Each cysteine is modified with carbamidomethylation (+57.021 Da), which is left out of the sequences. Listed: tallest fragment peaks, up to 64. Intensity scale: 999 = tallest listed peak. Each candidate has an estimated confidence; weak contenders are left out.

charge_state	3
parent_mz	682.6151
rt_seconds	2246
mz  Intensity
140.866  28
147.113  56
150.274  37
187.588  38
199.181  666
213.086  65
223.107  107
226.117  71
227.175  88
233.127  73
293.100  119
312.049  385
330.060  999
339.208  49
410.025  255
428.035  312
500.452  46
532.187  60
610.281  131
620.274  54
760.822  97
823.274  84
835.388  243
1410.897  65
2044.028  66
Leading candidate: YCHMACPYGAPQYNADK, 90%
Explained intensity: 12%
Fragment ions: {"835.388": "y7", "610.281": "y5", "823.274": "b6", "147.113": "y1"}

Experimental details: Digestion of the proteins employed trypsin.